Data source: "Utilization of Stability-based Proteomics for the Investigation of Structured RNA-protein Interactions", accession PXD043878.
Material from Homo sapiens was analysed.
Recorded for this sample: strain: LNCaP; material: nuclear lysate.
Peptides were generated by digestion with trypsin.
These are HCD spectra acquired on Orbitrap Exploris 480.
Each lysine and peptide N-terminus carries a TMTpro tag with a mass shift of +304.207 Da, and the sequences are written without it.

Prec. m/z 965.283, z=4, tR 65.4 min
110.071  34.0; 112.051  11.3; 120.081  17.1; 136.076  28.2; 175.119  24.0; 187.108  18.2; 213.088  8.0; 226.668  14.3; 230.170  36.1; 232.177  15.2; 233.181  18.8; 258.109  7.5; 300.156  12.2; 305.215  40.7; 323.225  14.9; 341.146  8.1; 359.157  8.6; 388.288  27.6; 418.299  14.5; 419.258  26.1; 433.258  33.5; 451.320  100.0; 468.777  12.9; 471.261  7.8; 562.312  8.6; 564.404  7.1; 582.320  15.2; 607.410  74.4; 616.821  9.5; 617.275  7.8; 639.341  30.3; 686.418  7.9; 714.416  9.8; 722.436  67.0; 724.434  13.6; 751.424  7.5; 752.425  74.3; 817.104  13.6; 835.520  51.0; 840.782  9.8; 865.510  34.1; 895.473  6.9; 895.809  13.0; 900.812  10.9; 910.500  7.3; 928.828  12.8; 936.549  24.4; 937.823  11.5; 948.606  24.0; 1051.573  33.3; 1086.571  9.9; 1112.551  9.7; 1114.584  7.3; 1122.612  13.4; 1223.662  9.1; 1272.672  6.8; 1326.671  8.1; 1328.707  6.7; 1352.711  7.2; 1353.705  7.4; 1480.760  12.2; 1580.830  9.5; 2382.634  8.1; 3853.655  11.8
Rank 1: NYGILADATEQVGQHKDAYQVILDGVK, 0.99
Chemical formula: C154[13C]21H280N38[15N]6O52; Theoretical neutral mass: 3857.1145 Da; Explained intensity: 63%; Cleavages seen: 19 of 26; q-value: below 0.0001; Taxon: Homo sapiens
Peak labels: immonium H (110.07) | immonium Y (136.08) | EQ internal (258.11) | LAD internal (300.16) | whole tag (305.22) | TEQ-H2O internal (341.15) | TEQ internal (359.16) | b1+ (419.26) | y1+ (451.32) | b2+ (582.32) | y3+ (607.41) | b3+ (639.34) | y4+ (722.44) | a4+ (724.43) | b4+ (752.43) | b17+++ (817.10) | y5+ (835.52) | b18+++ (840.78) | b5+ (865.51) | b6+ (936.55) | b20+++ (937.82) | y6+ (948.61) | b7+ (1051.57) | b8+ (1122.61) | b9+ (1223.66) | b10+ (1352.71) | b10+ iso1 (1353.71) | b11+ (1480.76)